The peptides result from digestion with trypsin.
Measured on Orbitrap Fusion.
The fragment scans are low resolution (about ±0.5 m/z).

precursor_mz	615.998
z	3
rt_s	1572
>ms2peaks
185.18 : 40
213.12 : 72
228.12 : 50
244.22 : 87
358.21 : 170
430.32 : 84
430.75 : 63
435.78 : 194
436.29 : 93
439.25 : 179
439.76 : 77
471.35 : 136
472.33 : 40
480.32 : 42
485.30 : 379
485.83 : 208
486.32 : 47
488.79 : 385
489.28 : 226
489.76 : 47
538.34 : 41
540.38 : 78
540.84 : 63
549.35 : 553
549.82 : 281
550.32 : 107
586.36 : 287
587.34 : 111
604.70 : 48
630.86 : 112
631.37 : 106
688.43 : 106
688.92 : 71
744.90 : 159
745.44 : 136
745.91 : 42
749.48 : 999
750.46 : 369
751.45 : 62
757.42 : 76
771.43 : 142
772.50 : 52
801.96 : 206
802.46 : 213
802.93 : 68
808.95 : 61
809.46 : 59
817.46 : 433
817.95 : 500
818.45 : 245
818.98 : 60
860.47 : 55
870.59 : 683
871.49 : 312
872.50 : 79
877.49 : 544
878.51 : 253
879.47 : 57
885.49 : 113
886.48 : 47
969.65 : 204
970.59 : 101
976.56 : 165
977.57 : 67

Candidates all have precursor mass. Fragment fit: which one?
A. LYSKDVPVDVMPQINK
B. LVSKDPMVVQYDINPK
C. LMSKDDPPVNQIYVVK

Candidate B, LVSKDPMVVQYDINPK. Count the b and y ions that match: 2 for A, 22 for B and 4 for C.

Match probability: 99%
Ions assigned:
- a2, 185.18
- b2, 213.12
- y2, 244.22
- y3, 358.21
- b8^2, 435.78
- y7^2, 439.25
- y4, 471.35
- y4 M+1, 472.33
- b9^2, 485.30
- y8^2, 488.79
- y9^2, 538.34
- b10-18^2, 540.38
- b10^2, 549.35
- y5, 586.36
- y5 M+1, 587.34
- b11^2, 630.86
- b12^2, 688.43
- b13^2, 744.90
- y6, 749.48
- y6 M+1, 750.46
- b7, 771.43
- b7 M+1, 772.50
- b14^2, 801.96
- y14^2, 817.46
- y7-17, 860.47
- b8, 870.59
- b8 M+1, 871.49
- y7, 877.49
- y7 M+1, 878.51
- b9, 969.65
- b9 M+1, 970.59
- y8, 976.56
- y8 M+1, 977.57